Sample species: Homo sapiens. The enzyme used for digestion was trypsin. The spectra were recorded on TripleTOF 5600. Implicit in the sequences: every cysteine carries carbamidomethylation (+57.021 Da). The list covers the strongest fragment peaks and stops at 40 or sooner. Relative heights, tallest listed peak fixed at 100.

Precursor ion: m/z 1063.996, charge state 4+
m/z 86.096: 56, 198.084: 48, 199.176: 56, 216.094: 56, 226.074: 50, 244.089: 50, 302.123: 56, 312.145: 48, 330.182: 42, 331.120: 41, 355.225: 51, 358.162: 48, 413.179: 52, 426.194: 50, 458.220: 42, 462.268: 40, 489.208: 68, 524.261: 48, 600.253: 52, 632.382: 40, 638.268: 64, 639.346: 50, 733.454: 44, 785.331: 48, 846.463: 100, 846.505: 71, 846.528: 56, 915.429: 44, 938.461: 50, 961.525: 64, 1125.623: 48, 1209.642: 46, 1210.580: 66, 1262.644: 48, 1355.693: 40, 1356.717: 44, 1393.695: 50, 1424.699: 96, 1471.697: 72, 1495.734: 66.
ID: NTYFEFETALACVPSPVDCQVTDLAGNEYDLTGLSTVR [uncertain]
Observed mass: 4251.955 Da
Peak annotations: 86.096 is imm L/I, 198.084 is b2-H2O, 216.094 is b2, 462.268 is y4, 489.208 is int CQVT, 632.382 is y6, 846.505 is y8, 961.525 is y9, 1424.699 is y13, 1495.734 is y14